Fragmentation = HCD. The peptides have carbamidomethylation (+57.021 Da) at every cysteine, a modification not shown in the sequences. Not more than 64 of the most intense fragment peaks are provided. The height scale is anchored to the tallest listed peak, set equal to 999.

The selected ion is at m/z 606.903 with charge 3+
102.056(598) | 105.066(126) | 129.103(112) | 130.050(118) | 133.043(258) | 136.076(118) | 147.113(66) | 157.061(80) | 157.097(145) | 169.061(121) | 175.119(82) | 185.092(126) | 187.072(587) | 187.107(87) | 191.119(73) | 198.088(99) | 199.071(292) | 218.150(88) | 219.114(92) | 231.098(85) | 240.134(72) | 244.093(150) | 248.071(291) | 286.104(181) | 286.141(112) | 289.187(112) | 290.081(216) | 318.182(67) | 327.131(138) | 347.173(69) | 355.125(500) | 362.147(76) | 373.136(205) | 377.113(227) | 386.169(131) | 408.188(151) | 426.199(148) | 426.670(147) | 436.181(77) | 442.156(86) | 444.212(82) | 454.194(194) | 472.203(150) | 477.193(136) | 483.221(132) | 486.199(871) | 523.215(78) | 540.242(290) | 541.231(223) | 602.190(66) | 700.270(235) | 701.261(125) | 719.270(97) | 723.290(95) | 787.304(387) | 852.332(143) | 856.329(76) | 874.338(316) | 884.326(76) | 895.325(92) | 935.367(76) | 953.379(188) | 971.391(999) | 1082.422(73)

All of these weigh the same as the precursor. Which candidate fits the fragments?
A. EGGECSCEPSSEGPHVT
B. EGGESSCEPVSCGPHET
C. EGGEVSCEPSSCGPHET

Answer: C
Ion types: b and y; matched: 3 for A, 8 for B and 13 for C.

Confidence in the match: 0.99
Ions assigned:
102.056 → a1
133.043 → C(cam) immonium
157.097 → internal PS-28
169.061 → b2-18
185.092 → internal PS
187.072 → b2
187.107 → internal VS
231.098 → y2-18
244.093 → b3
248.071 → internal SC
286.141 → internal GEV
290.081 → internal CE
355.125 → b4-18
373.136 → b4
377.113 → internal SCE
386.169 → y3
444.212 → a5
454.194 → b5-18
472.203 → b5
477.193 → y9-18^2+
483.221 → y4
486.199 → y9^2+
540.242 → y5
541.231 → b6-18
700.270 → y6
701.261 → b7-18
719.270 → b7
787.304 → y7
856.329 → y8-18
874.338 → y8
953.379 → y9-18
971.391 → y9
1082.422 → y10-18